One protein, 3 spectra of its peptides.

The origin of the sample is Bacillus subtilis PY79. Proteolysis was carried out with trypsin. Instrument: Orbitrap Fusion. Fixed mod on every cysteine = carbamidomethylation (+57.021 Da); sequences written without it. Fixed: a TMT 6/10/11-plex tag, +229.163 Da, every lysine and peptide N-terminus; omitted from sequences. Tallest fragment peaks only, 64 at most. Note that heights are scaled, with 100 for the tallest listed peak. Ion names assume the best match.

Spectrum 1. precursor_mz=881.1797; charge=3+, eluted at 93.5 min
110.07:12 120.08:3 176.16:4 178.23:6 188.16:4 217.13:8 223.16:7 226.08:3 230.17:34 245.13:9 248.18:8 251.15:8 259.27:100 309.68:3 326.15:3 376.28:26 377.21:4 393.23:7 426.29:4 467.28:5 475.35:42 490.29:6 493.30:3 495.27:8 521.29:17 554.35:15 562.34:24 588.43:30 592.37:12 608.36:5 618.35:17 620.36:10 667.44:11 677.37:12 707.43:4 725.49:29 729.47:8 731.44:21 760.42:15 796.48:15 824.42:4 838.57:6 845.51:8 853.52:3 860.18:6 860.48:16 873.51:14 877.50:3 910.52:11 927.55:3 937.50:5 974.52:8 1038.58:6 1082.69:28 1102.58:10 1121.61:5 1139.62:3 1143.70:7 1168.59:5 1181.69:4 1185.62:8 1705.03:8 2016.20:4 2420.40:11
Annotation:
475.35 y2
230.17 cleaved tag
588.43 y3
725.49 y4
1082.69 y7
376.28 y1
731.44 b4
618.35 b3
860.48 b5
796.48 b5-64
554.35 b3-64
110.07 immonium H
667.44 b4-64
910.52 b6-64
1102.58 b7
974.52 b6
1185.62 b8-18
495.27 PFLH internal
1038.58 b7-64
838.57 y5
490.29 b2
608.36 PFLHI internal
426.29 b2-64
377.21 b1
707.43 PFLHIV internal
120.08 immonium F
Leading candidate: M(+15.99)IQIENQTVSGIPFLHIVK, confident, 99%

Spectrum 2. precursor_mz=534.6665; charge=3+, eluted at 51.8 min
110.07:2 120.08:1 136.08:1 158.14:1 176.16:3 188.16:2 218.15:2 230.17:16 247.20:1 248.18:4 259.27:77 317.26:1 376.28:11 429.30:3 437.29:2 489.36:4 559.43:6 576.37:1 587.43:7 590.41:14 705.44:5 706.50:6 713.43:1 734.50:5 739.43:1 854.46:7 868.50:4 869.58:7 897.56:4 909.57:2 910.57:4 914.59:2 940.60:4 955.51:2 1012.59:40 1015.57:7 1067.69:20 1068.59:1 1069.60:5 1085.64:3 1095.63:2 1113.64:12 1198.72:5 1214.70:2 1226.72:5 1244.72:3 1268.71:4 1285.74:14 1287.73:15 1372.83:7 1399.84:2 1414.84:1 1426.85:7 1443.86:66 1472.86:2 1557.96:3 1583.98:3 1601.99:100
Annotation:
1601.99 prec
1012.59 b4
230.17 cleaved tag
590.41 y3
1113.64 b5
376.28 y1
1015.57 y6
587.43 b1
559.43 a1
706.50 a2
705.44 y4
1198.72 a6
734.50 b2
1226.72 b6
489.36 y2
897.56 b3
868.50 y5
1085.64 a5
1095.63 b5-18
120.08 immonium F
136.08 immonium Y
Leading candidate: KFYDTIK, confident, 99%

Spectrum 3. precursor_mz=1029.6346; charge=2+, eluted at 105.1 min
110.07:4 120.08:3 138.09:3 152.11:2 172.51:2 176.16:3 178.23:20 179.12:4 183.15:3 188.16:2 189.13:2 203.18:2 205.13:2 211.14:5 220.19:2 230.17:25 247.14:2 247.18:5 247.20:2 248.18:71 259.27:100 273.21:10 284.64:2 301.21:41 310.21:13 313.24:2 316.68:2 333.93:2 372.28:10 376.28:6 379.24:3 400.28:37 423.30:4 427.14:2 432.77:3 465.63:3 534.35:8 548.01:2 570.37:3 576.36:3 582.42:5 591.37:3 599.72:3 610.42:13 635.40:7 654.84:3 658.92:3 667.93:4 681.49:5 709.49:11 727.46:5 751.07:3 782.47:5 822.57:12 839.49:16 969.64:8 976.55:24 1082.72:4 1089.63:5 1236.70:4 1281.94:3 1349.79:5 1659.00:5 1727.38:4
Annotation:
301.21 b1
400.28 b2
230.17 cleaved tag
976.55 y7
839.49 y6
610.42 b4
310.21 VPL internal
822.57 b6
709.49 b5
372.28 a2
273.21 a1
969.64 b7
534.35 y3
635.40 y4
376.28 y1
1659.00 y13
582.42 a4
211.14 PL internal
782.47 y5
1349.79 y10
681.49 a5
1089.63 y8
1082.72 b8
1236.70 y9
423.30 PLVI internal
110.07 immonium H
570.37 PLVIF internal
183.15 PL-28 internal
120.08 immonium F
Leading candidate: AVPLVIFIHGFTSAK, probable, 90%

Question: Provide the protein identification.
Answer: Putative esterase YitV (yitV, P70948).

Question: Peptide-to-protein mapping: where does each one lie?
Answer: MIQIENQTVSGIPFLHIVK (1-19), AVPLVIFIHGFTSAK (26-40), KFYDTIK (211-217).

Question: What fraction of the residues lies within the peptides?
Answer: A total of 41 of 255 residues (16%).